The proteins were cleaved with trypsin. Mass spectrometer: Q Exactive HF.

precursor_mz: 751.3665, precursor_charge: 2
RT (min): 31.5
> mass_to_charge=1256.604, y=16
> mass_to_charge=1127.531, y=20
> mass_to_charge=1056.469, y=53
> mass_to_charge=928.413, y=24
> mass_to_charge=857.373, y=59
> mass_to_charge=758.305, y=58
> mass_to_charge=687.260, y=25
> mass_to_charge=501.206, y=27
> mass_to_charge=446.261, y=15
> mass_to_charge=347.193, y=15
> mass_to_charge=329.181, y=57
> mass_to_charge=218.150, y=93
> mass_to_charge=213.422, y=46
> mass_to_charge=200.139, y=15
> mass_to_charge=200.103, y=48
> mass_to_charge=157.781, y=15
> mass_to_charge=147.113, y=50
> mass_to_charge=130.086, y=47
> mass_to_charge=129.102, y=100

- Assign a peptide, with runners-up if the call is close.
  RGDGDADAVAQVEAK
Estimated probability: 99%

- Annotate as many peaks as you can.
  y1-H2O+ 129.102 | y1-NH3+ 130.086 | y1+ 147.113 | int AQ 200.103 | y2-H2O+ 200.139 | y2+ 218.150 | y3-H2O+ 329.181 | y3+ 347.193 | y4+ 446.261 | b5+ 501.206 | b8+ 758.305 | b9+ 857.373 | b10+ 928.413 | b11+ 1056.469

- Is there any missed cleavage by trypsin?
  Yes, 1: after R1.

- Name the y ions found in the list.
  y1, y2, y3 and y4.

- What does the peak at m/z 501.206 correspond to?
  m/z 501.206 is labelled b5+, which refers to the first 5 residues (RGDGD), charge 1+.